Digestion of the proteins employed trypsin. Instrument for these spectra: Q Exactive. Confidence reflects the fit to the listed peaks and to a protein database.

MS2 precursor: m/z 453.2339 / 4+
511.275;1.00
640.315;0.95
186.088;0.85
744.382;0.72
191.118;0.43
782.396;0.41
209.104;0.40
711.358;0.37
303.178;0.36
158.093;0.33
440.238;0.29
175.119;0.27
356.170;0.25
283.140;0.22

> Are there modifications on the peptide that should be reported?
Modifications to report: none.

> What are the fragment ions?
175.119	y1 +R
303.178	y2 +Q
440.238	y3 +H
511.275	y4 +A
640.315	y5 +E
711.358	y6 +A
782.396	y7 +A
744.382	b7
158.093	y1-NH3
191.118	a2
186.088	internal AN
209.104	internal AH
356.170	internal FAH

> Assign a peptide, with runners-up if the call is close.
AFAHFLGVANAAEAHQR
Est. probability: 0.99
Runners-up: none in contention

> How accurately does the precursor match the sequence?
A theoretical m/z of 453.2340 puts the error at -0.3 ppm.

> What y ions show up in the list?
y1, y2, y3, y4, y5, y6 and y7.